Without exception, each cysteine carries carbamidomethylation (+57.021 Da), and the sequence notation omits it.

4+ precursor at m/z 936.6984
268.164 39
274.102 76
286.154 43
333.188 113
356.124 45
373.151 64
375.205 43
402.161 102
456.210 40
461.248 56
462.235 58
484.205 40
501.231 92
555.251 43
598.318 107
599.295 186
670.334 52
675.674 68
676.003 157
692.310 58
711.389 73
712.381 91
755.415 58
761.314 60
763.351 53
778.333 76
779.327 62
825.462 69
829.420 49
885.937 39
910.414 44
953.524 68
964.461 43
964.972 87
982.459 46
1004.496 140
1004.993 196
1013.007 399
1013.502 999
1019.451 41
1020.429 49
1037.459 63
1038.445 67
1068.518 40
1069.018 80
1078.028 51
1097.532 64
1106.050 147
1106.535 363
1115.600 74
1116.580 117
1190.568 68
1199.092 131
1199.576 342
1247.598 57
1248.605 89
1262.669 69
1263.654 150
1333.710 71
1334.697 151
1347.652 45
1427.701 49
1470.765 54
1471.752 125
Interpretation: SGEQVNYTTGPIVWGEPGTNGQHAFYQLIHQ[Deamidated]GTR - highly likely, 95%
Matched intensity: 69%
Backbone bonds with an ion: 23 of 33
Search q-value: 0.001
Peak annotations:
268.16 int(GPI)
274.10 b3
286.15 int(VW)
333.19 y3
373.15 int(WGE)
402.16 b4
462.24 y4
484.21 b5-17
501.23 b5
555.25 int(PGTNGQ)
599.30 y5
676.00 y18^3
712.38 y6
761.31 b7-17
778.33 b7
825.46 y7
885.94 y15^2
953.52 y8
964.97 y17^2
1004.50 y18-18^2
1004.99 y18-17^2
1013.50 y18^2
1019.45 b10-18
1020.43 b10-17
1037.46 b10
1069.02 y19-18^2
1078.03 y19^2
1097.53 y20-18^2
1106.54 y20^2
1116.58 y9
1190.57 b33^3
1199.58 y21^2
1247.60 b12
1248.61 p^3
1263.65 y10
1334.70 y11
1471.75 y12

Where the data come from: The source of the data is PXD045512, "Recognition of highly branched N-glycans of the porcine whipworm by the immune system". Sample organism: Trichuris suis. Digest: trypsin. Recorded on Q Exactive.